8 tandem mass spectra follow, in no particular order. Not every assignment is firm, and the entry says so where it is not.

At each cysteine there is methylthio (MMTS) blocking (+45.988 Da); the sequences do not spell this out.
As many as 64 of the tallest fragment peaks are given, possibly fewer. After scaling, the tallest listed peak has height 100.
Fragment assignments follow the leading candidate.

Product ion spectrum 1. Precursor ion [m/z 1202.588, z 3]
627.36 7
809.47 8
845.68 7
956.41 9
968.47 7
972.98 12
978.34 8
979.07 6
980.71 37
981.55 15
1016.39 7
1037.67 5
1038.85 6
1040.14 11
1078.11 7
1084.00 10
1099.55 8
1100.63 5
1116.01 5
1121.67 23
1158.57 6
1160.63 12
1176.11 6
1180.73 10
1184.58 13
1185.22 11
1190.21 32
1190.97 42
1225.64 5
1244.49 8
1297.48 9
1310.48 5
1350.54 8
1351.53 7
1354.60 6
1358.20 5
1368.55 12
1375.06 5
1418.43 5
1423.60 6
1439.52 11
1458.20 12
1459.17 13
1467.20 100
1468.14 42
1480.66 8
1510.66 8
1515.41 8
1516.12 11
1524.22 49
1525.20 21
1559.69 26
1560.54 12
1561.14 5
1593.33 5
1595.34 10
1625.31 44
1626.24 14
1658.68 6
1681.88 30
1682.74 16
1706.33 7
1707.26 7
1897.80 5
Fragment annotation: 627.36 = y5, 968.47 = y8, 1099.55 = y9, 980.71 = y16++, 1038.85 = y17++, 1160.63 = y19++, 1354.60 = y22++, 1467.20 = y24++, 1524.22 = y25++, 1559.69 = y26++, 1040.14 = y26+++, 1625.31 = y27++, 1084.00 = y27+++, 1681.88 = y28++, 1121.67 = y28+++, 1184.58 = b20++, 1375.06 = b23++, 1658.68 = b28++, 1458.20 = y24-H2O++, 1515.41 = y25-H2O++, 1510.66 = b13-H2O, 1593.33 = b27-H2O++, 1706.33 = b29-H2O++, 1244.49 = b21-H2O++ or b21-NH3++, 1480.66 = b25-NH3++ or b25-H2O++, 1100.63 = y9 isotope
Peptide: QLIMANPQMQELMDRNPEIN(deam)HMLNNPELLR via the M+2 peak
Estimated confidence: low, 45%
Could also be: QLIMANPQMQELMDRN(deam)PEINHMLNNPELLR via the M+2 peak [low, 40%]
Protein: Ubiquilin-like protein (BEMITA_LOCUS1049, A0A9P0EXU4)

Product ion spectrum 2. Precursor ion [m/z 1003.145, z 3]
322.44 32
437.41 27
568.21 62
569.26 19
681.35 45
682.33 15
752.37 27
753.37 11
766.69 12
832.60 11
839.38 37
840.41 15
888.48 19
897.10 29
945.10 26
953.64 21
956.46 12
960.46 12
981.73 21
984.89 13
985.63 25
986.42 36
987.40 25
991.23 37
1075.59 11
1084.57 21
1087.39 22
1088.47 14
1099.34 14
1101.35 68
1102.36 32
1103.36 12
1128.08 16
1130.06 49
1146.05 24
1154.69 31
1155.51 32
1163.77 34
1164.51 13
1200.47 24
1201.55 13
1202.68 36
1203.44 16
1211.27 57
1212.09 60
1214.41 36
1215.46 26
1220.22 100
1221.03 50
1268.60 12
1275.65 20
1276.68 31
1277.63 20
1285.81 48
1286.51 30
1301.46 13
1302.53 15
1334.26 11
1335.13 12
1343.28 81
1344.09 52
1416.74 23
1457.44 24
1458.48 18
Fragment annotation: 322.44 = y2, 437.41 = y3, 568.21 = y4, 681.35 = y5, 752.37 = y6, 839.38 = y7, 986.42 = y8, 1101.35 = y9, 1214.41 = y10, 1457.44 = y12, 960.46 = y16++, 956.46 = b9, 1087.39 = b10, 1200.47 = b11, 1301.46 = b12, 832.60 = b15++, 897.10 = b16++, 953.64 = b17++, 1084.57 = b19++, 1128.08 = b20++, 1163.77 = b21++, 1220.22 = b22++, 1285.81 = b23++, 1343.28 = b24++, 1416.74 = b25++, 1075.59 = b19-H2O++, 1154.69 = b21-H2O++, 1211.27 = b22-H2O++, 1276.68 = b23-H2O++, 1334.26 = b24-H2O++, 569.26 = y4 isotope, 682.33 = y5 isotope, 840.41 = y7 isotope, 987.40 = y8 isotope, 1088.47 = b10 isotope, 1102.36 = y9 isotope, 1201.55 = b11 isotope, 1215.46 = y10 isotope, 1458.48 = y12 isotope
Peptide: LKDAQNTNAMLTTFNELDM(ox)SAIMDFR via the M+1 peak
Estimated confidence: very high, 99%
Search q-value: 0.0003
Protein: Dihydrolipoyllysine-residue succinyltransferase component of 2-oxoglutarate dehydrogenase complex, mitochondrial (BEMITA_LOCUS12529, A0A9P0AL54)
Order not shown by the fragments: L1-A9, T13-F14

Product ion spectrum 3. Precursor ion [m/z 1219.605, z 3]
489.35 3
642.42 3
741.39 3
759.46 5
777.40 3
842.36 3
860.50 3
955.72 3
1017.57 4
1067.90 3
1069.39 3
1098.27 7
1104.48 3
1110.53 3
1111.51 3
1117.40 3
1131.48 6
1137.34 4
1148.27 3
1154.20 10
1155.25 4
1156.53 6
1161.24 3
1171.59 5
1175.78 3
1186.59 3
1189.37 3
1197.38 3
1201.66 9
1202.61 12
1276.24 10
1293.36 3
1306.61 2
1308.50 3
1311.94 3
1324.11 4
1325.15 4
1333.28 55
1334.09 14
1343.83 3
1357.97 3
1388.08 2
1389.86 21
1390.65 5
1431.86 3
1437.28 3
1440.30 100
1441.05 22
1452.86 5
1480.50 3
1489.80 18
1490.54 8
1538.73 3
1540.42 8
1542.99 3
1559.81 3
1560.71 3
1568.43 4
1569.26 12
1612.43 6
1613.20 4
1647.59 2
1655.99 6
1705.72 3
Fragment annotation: 489.35 = y5, 1156.53 = y11, 1110.53 = y21++, 1154.20 = y22++, 1276.24 = y24++, 1333.28 = y25++, 1389.86 = y26++, 1440.30 = y27++, 1489.80 = y28++, 1540.42 = y29++, 1569.26 = y30++, 1612.43 = y31++, 1655.99 = y32++, 777.40 = b8, 1202.61 = y23-H2O++, 759.46 = b8-H2O, 860.50 = b9-H2O
Peptide: VFVSSGTVTINEDSSVQVLAEEAHPVENLDLSAAK via the M+1 peak
Estimated confidence: moderate, 75%
Could also be: VFVSSGTVTIN(deam)EDSSVQVLAEEAHPVENLDLSAAK [very low, 10%]
Deamidation and a 13C precursor both add about 1 Da.
Protein: F-ATPase delta subunit (BEMITA_LOCUS11406, A0A9P0AJM8)

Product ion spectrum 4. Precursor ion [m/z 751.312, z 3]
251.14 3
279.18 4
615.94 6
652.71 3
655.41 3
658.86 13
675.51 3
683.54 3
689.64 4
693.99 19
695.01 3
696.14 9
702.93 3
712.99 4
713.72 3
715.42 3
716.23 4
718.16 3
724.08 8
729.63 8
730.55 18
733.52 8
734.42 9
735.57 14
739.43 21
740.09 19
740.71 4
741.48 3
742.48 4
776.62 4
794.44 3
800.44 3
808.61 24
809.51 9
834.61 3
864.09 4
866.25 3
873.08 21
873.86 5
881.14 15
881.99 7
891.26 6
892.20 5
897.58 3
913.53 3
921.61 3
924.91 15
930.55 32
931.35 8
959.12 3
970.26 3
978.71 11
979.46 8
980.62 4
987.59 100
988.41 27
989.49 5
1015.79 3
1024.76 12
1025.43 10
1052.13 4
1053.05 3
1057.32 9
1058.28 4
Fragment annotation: 693.99 = y12++, 808.61 = y14++, 873.08 = y15++, 930.55 = y16++, 987.59 = y17++, 658.86 = y17+++, 1052.13 = y18++, 279.18 = b2, 866.25 = b7, 978.71 = y17-H2O++, 251.14 = a2
Peptide: CENDENN(deam)GVAHFLEHMAFK
Estimated confidence: high, 85%
Could also be: CENDEN(deam)NGVAHFLEHMAFK [very low, 5%]
The peaks do not settle the modification site.
Protein: Mitochondrial-processing peptidase subunit beta (BEMITA_LOCUS2702, A0A9P0C9D3)
Order not shown by the fragments: N6-N7, G8-K19

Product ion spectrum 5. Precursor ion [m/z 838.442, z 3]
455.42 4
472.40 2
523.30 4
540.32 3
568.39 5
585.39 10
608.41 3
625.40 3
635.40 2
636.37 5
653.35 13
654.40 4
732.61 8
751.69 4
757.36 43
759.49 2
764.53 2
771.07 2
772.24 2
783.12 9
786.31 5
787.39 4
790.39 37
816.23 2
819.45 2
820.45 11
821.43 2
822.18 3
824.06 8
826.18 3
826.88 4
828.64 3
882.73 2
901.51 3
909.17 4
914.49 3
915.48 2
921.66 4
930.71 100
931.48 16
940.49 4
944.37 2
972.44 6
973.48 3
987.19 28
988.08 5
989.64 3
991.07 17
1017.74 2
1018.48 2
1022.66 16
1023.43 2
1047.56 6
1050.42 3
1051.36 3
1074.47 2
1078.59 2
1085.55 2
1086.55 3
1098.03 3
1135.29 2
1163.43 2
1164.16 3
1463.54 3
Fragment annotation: none
Peptide: no reliable match

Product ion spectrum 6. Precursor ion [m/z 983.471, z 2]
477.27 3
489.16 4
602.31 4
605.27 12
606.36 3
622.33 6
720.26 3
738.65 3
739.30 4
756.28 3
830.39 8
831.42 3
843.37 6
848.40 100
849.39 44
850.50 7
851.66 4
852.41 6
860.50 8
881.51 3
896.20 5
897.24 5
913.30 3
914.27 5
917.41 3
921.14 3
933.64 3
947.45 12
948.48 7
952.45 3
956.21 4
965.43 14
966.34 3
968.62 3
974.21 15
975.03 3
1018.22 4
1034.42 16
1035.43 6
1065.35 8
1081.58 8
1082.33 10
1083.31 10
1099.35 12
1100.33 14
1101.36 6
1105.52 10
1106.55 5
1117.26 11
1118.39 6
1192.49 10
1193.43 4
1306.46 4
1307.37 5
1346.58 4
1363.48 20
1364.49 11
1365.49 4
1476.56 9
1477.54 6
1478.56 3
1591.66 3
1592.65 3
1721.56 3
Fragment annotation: 622.33 = y5, 848.40 = y7, 947.45 = y8, 1034.42 = y9, 1105.52 = y10, 1192.49 = y11, 1306.46 = y12, 1363.48 = y13, 1476.56 = y14, 1591.66 = y15, 917.41 = y17++, 489.16 = b4, 602.31 = b5, 1018.22 = b10, 1117.26 = b11, 1721.56 = b16, 605.27 = y5-NH3, 830.39 = y7-H2O, 1346.58 = y13-NH3, 756.28 = b7-NH3, 843.37 = b8-NH3, 913.30 = b9-H2O, 914.27 = b9-NH3, 1099.35 = b11-H2O, 1100.33 = b11-NH3, 974.21 = precursor-H2O++, 606.36 = y5-NH3 isotope, 849.39 = y7 isotope, 948.48 = y8 isotope, 1035.43 = y9 isotope, 1101.36 = b11-NH3 isotope, 1106.55 = y10 isotope, 1118.39 = b11 isotope, 1193.43 = y11 isotope, 1364.49 = y13 isotope, 1477.54 = y14 isotope, 1592.65 = y15 isotope
Peptide: MNQDLGNSASVPESYKPK via the M+1 peak
Estimated confidence: very high, 99%
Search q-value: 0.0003
Protein: Micrococcal nuclease (BEMITA_LOCUS5712, A0A9P0A7Z3)
Order not shown by the fragments: N2-Q3, P12-E13, S14-K16, P17-K18

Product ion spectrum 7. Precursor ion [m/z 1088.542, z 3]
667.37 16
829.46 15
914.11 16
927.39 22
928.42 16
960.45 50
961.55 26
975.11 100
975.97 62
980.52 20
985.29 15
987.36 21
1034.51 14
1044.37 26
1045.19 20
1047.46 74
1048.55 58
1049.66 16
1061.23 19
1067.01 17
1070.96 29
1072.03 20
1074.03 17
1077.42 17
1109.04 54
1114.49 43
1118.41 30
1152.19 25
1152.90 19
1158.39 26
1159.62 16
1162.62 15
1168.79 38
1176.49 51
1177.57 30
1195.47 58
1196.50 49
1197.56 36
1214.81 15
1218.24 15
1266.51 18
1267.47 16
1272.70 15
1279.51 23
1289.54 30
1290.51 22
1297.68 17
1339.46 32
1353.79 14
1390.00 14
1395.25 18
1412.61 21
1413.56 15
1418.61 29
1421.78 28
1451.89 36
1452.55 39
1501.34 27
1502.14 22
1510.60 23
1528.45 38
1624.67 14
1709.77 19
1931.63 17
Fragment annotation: 960.45 = y8, 1047.46 = y9, 1176.49 = y10, 1289.54 = y11, 1418.61 = y12, 1061.23 = y18++, 1118.41 = y19++, 1168.79 = y20++, 1218.24 = y21++, 1421.78 = y24++, 927.39 = b8, 987.36 = b17++, 1044.37 = b18++, 1152.19 = b20++, 1395.25 = b24++, 1451.89 = b25++, 1501.34 = b26++, 1412.61 = y24-H2O++, 928.42 = b8 isotope, 961.55 = y8 isotope, 1048.55 = y9 isotope, 1177.57 = y10 isotope, 1290.51 = y11 isotope
Peptide: GYISPYFVTNQENMTVELESPYILIVDK via the M+1 peak
Estimated confidence: low, 50%
Could also be: GYISPYFVTN(deam)QENMTVELESPYILIVDK [very low, 10%]; GYISPYFVTNQEN(deam)MTVELESPYILIVDK [very low, 5%]; GYISPYFVTN(deam)QENMTVEIESPYILIVDK [very low, 5%]

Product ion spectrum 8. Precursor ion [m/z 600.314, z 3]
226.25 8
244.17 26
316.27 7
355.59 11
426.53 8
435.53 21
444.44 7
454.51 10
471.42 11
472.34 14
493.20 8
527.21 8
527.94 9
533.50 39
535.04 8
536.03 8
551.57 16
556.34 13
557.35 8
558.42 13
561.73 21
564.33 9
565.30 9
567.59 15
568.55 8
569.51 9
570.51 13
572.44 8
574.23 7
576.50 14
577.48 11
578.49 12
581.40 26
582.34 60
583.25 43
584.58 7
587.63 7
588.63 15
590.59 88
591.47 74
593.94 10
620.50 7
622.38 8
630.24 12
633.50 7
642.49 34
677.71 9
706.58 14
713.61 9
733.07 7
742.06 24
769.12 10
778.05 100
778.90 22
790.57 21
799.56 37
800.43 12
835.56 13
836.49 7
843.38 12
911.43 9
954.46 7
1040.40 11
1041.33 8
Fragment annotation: 244.17 = y2, 630.24 = y5, 444.44 = y7++, 642.49 = y11++, 706.58 = y12++, 471.42 = y12+++, 742.06 = y13++, 799.56 = y14++, 533.50 = y14+++, 911.43 = b9, 1040.40 = b10, 713.61 = b13++, 778.05 = b14++, 551.57 = b15+++, 226.25 = y2-H2O, 633.50 = y11-H2O++, 733.07 = y13-H2O++, 769.12 = b14-H2O++, 1041.33 = b10 isotope
Peptide: AEDAKPVAEEKKEEPK via the M+1 peak
Estimated confidence: very high, 99%
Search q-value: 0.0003
Protein: Neurofilament heavy polypeptide-like protein (A0A7S5HG90)
Order not shown by the fragments: A1-E2, P6-E9, K12-E13

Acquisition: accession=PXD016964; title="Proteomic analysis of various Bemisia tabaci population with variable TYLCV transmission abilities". The biological material was derived from Bemisia tabaci. Experimental condition: material: whole adult insects; medium: cotton seedlings. Digestion protease: trypsin. For these measurements the instrument was LTQ Orbitrap Velos. The fragment scans are low resolution (about ±0.5 m/z).